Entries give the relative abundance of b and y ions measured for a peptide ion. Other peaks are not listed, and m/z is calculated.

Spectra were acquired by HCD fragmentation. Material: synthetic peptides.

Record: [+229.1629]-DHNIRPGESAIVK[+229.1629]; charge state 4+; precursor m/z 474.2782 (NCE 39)
MZ 238.176 INT 2 y2++
MZ 241.632 INT 2 b2++
MZ 298.653 INT 4 b3++
MZ 345.197 INT 15 b1
MZ 376.276 INT 98 y1
MZ 383.539 INT 3 b8+++
MZ 412.549 INT 3 b9+++
MZ 433.246 INT 9 b5++
MZ 475.344 INT 100 y2
MZ 482.256 INT 5 b2
MZ 510.283 INT 2 b7++
MZ 574.804 INT 33 b8++
MZ 588.428 INT 11 y3
MZ 596.299 INT 5 b3
MZ 618.320 INT 59 b9++
MZ 649.903 INT 1 y10++
MZ 653.839 INT 52 b10++
MZ 659.465 INT 1 y4
MZ 706.925 INT 1 y11++
MZ 709.383 INT 3 b4
MZ 710.381 INT 8 b11++
MZ 865.484 INT 2 b5

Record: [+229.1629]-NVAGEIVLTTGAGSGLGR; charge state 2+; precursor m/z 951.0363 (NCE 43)
MZ 175.119 INT 16 y1
MZ 232.140 INT 6 y2
MZ 344.213 INT 100 b1
MZ 402.246 INT 5 y4
MZ 443.282 INT 37 b2
MZ 489.278 INT 4 y5
MZ 514.319 INT 21 b3
MZ 546.299 INT 6 y6
MZ 571.340 INT 20 b4
MZ 617.337 INT 4 y7
MZ 674.358 INT 10 y8
MZ 694.381 INT 5 y15++
MZ 700.383 INT 64 b5
MZ 775.406 INT 7 y9
MZ 813.467 INT 33 b6
MZ 876.453 INT 9 y10
MZ 912.535 INT 18 b7
MZ 989.537 INT 11 y11
MZ 1025.619 INT 4 b8
MZ 1088.606 INT 11 y12
MZ 1201.690 INT 6 y13
MZ 1387.754 INT 15 y15
MZ 1458.791 INT 11 y16
MZ 1557.859 INT 5 y17

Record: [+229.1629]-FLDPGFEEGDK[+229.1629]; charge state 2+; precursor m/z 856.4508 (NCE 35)
MZ 376.276 INT 39 y1
MZ 377.239 INT 29 b1
MZ 490.323 INT 13 b2
MZ 491.303 INT 4 y2
MZ 548.324 INT 13 y3
MZ 554.280 INT 2 y8++
MZ 605.350 INT 100 b3
MZ 677.367 INT 9 y4
MZ 759.424 INT 2 b5
MZ 806.409 INT 5 y5
MZ 906.492 INT 2 b6
MZ 953.478 INT 3 y6
MZ 1010.499 INT 3 y7
MZ 1035.535 INT 2 b7
MZ 1107.552 INT 35 y8
MZ 1222.579 INT 2 y9
MZ 1335.663 INT 1 y10
MZ 1336.626 INT 2 b10

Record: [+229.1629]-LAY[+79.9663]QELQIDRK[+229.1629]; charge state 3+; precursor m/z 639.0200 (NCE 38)
MZ 266.692 INT 100 y2++
MZ 324.206 INT 7 y3++
MZ 343.254 INT 34 b1
MZ 376.276 INT 30 y1
MZ 380.748 INT 13 y4++
MZ 414.291 INT 24 b2
MZ 444.777 INT 18 y5++
MZ 501.319 INT 52 y6++
MZ 532.377 INT 15 y2
MZ 565.840 INT 6 y7++
MZ 629.869 INT 6 y8++
MZ 647.404 INT 5 y3
MZ 657.321 INT 19 b3
MZ 751.384 INT 6 y9++
MZ 760.488 INT 3 y4
MZ 770.392 INT 7 b10++
MZ 785.380 INT 15 b4
MZ 786.903 INT 29 y10++
MZ 888.546 INT 4 y5
MZ 914.422 INT 34 b5
MZ 1001.630 INT 1 y6
MZ 1027.506 INT 12 b6
MZ 1130.673 INT 2 y7
MZ 1155.565 INT 5 b7
MZ 1258.732 INT 2 y8
MZ 1268.649 INT 1 b8
MZ 1383.676 INT 7 b9

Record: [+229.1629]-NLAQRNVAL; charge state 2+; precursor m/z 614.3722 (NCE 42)
MZ 132.102 INT 16 y1
MZ 203.139 INT 16 y2
MZ 344.213 INT 80 b1
MZ 406.751 INT 49 b5++
MZ 442.769 INT 5 y8++
MZ 457.297 INT 77 b2
MZ 463.772 INT 41 b6++
MZ 513.306 INT 18 b7++
MZ 528.334 INT 100 b3
MZ 548.825 INT 10 b8++
MZ 572.352 INT 8 y5
MZ 656.393 INT 39 b4
MZ 700.410 INT 6 y6
MZ 771.447 INT 19 y7
MZ 812.494 INT 2 b5
MZ 884.531 INT 10 y8
MZ 926.537 INT 2 b6
MZ 1025.605 INT 1 b7